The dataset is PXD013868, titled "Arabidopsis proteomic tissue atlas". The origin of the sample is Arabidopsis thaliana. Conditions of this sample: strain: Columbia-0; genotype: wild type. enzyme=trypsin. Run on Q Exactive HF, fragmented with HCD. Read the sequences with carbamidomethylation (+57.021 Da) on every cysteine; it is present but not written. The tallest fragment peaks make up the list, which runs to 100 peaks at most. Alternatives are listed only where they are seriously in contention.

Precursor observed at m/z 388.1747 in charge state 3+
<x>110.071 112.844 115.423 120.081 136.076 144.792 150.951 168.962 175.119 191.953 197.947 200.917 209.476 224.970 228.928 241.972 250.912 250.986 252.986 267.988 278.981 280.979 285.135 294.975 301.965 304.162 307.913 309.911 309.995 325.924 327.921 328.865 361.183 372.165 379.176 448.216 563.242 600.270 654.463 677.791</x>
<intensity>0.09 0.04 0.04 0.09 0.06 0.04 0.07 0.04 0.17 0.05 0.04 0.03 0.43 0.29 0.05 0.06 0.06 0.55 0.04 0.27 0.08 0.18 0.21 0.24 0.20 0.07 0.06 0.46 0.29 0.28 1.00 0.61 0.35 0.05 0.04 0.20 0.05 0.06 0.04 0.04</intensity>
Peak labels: 175.119 [y1 +R], 304.162 [y2 +E], 361.183 [y3 +G], 448.216 [y4 +S], 563.242 [y5 +D], 285.135 [b2 +FH], 372.165 [b3 +S], 110.071 [H immonium], 120.081 [F immonium]
Putative peptide: FHSLDDSGER
How sure: very strong, 99%
Chemical formula: C48H71N15O19; Precursor error: -2.4 ppm; Share of listed intensity explained: 18%; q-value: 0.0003; Precursor neutral mass: 1161.502 Da